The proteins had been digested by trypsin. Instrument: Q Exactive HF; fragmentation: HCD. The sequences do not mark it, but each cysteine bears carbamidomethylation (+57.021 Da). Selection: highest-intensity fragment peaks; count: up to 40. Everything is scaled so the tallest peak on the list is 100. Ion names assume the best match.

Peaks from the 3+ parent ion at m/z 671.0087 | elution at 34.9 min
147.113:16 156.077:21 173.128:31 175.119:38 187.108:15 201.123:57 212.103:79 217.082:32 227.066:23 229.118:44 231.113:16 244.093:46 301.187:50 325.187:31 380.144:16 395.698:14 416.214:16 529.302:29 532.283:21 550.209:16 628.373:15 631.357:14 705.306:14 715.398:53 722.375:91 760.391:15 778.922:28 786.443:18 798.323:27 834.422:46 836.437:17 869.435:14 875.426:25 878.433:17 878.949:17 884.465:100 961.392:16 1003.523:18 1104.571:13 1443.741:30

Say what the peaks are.
175.119 y1 +R, 532.283 y5, 631.357 y6 +V, 760.391 y7 +E, 875.426 y8 +D, 1003.523 y9 +K, 1104.571 y10 +T, 1443.741 y13 +PEL, 722.375 y13²⁺, 778.922 y14²⁺ +L, 884.465 y16²⁺ +PN, 244.093 b2 +DQ, 227.066 b2-NH3, 325.187 internal-PNL

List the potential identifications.
DQPNLPELTKDEVSAQAR, 99%

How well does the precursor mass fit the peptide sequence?
We calculate m/z 671.0079, so the error is +1.2 ppm.

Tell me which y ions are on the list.
y1, y5, y6, y7, y8, y9, y10, y13, y14 and y16.

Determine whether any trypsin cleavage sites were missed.
1 altogether: after K10.